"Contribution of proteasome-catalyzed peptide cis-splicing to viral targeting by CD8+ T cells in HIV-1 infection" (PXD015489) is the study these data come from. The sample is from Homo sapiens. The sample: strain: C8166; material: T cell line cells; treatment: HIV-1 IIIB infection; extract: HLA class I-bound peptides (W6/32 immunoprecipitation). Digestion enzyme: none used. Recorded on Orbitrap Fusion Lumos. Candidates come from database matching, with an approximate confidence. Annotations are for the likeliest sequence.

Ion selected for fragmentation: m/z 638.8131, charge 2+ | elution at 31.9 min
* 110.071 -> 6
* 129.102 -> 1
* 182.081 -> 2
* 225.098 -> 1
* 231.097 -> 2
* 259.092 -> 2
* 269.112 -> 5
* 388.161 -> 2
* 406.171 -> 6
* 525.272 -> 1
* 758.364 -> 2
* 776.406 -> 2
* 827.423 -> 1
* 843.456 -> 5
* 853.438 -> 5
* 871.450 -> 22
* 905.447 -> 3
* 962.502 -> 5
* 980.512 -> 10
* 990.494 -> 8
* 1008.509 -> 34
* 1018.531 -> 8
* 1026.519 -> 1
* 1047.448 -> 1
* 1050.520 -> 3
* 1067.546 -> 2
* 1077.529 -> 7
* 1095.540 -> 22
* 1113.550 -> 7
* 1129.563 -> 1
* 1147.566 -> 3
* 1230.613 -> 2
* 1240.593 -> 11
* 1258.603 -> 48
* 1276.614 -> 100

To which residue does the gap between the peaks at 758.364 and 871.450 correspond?
The residue matching the gap of 113.086 is leucine or isoleucine (L/I), residue mass 113.084.

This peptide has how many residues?
Residue count: 10.

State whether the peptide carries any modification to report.
No reportable modification.

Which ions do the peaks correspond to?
{"y1 +Y": 182.081, "y2 +S": 269.112, "y3 +H": 406.171, "y6 +RTI": 776.406, "y7 +E": 905.447, "y8 +L": 1018.531, "y9 +E": 1147.566, "b2 +EE": 259.092, "b6": 758.364, "b7 +I": 871.450, "b8 +H": 1008.509, "b9 +S": 1095.540, "y3-H2O": 388.161, "y9-H2O": 1129.563, "b7-H2O": 853.438, "b8-H2O": 990.494, "b9-H2O": 1077.529, "a2": 231.097, "a7": 843.456, "a8": 980.512, "a9": 1067.546, "prec": 1276.614, "internal HS": 225.098, "immonium H": 110.071}

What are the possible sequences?
EELERTIHSY
Estimated confidence: firm

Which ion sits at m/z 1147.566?
The peak at m/z 1147.566 comes from y9, that is, the last 9 residues (ELERTIHSY), charge 1+.

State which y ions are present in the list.
y1, y2, y3, y6, y7, y8 and y9.